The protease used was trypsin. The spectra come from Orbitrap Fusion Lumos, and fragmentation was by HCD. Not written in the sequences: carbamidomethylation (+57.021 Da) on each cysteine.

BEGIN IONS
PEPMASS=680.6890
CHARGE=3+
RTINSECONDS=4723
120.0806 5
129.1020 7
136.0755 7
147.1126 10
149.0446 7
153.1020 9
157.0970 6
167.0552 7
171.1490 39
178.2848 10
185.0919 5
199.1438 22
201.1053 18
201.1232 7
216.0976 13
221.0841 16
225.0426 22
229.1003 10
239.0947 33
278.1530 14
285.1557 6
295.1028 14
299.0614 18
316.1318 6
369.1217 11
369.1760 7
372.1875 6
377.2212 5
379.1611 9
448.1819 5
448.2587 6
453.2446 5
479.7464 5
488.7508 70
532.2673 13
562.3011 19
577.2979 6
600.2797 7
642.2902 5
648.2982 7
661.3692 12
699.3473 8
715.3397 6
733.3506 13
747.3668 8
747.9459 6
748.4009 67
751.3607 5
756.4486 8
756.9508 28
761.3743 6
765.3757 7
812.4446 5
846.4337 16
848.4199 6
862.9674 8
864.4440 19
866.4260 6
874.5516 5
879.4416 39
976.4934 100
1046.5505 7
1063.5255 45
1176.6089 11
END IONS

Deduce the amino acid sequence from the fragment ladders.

The uncharged mass of the precursor at m/z 680.6890 (3+) is 2039.045 Da.

y fragments, read from the C-terminus, starting with one water and one proton (19.018):
y1 147.1126: +128.0948 = K
y2 278.1530: +131.0404 = M
y3 377.2212: +99.0682 = V
y4 448.2587: +71.0375 = A
y5 562.3011: +114.0424 = N
y6 661.3692: +99.0681 = V
y7 748.4009: +87.0317 = S
y8 879.4416: +131.0407 = M
y9 976.4934: +97.0518 = P
y10 1063.5255: +87.0321 = S
y11 1176.6089: +113.0834 = L/I
From the final y ion to the full peptide (MH+): 863.44 = a gap that this step does not resolve

Start at 1.007 (a proton) and follow the b series from the N-terminus:
b2 199.1438: +198.1365 = maybe V + V
b? 577.2979: +378.1541 = a gap that this step does not resolve
b? 751.3607: +174.0628 = maybe S + S
b? 864.4440: +113.0833 = L/I

From these steps alone: <198.1365><378.1541><174.0628>LLSPMSVNAVMK. Read L as L or I.

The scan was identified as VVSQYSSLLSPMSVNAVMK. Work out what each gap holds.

VV accounts for the 198.1365 gap (calc. 198.137).
SQY accounts for the 378.1541 gap (calc. 378.154).
SS accounts for the 174.0628 gap (calc. 174.064).
Calculated mass 2039.043 Da; observed 2039.045 Da.

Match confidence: very high
Assignments:
y1 147.1126
y2 278.1530
y3 377.2212
y4 448.2587
y5 562.3011
y6 661.3692
y7 748.4009
y8 879.4416
y9 976.4934
y9++ 488.7508
y10 1063.5255
y10++ 532.2673
y11 1176.6089
b2 199.1438
b5 577.2979
b7 751.3607
b8 864.4440
y1-H2O 129.1020
y9-H2O++ 479.7464
b7-H2O 733.3506
b8-H2O 846.4337
b10-H2O 1046.5505
a2 171.1490
internal SP-CO 157.0970
internal SP 185.0919
internal PM-CO 201.1053
internal SL 201.1232
internal SQ 216.0976
internal PM 229.1003
internal VNA 285.1557
internal SPM 316.1318
internal SVNA 372.1875
internal SQY 379.1611
internal PMSVNA 600.2797
imm(Y) 136.0755